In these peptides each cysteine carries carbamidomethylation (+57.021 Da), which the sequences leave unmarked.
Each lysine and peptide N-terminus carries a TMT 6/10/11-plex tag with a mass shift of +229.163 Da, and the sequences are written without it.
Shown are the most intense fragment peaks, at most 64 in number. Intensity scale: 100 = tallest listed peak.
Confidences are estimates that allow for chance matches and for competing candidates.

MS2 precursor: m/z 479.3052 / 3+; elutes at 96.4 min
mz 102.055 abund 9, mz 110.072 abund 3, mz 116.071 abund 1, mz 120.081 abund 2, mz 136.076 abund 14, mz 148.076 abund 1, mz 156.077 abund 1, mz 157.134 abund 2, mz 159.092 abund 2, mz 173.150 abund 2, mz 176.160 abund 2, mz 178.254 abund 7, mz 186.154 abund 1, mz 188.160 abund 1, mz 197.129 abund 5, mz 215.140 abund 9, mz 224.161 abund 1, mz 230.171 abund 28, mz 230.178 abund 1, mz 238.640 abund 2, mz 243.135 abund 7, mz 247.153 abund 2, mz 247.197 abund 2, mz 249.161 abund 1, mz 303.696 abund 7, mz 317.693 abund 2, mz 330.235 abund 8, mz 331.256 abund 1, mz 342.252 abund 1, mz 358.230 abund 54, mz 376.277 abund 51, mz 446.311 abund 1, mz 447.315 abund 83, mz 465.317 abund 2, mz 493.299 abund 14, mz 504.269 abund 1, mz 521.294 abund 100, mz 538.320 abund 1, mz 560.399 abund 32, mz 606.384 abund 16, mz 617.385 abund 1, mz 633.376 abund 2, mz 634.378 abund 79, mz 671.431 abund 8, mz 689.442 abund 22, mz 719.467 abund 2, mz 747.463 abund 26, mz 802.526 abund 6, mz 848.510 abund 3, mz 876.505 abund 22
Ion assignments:
- 376.277: y_1
- 447.315: y_2
- 224.161: y_2 2+
- 560.399: y_3
- 689.442: y_4
- 802.526: y_5
- 358.230: b_1
- 521.294: b_2
- 634.378: b_3
- 747.463: b_4
- 876.505: b_5
- 671.431: y_4-H2O
- 504.269: b_2-NH3
- 330.235: a_1
- 493.299: a_2
- 606.384: a_3
- 719.467: a_4
- 848.510: a_5
- 215.140: int(IE-CO)
- 243.135: int(IE)
- 102.055: E immonium
- 136.076: Y immonium
- 230.171: tag ion
Hits:
- QYIIELAK (0.99)
Modifications: only the fixed ones
Bonds covered: 7 of 7
From protein: 4Fe-4S ferredoxin-type domain-containing protein (Dhaf_3083, B8G045)
Residues: 90-97
Protein's organism: Desulfitobacterium hafniense
Observed mass: 1434.894 Da

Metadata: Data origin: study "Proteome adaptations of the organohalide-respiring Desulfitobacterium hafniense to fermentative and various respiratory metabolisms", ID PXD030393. Material from Desulfitobacterium hafniense DCB-2 was analysed. Sample details: strain: DCB-2; material: cells; extract: OFF-Gel peptide fraction; fraction: 05. Proteolytic enzyme: trypsin. Run on Orbitrap Fusion Lumos, fragmented with HCD.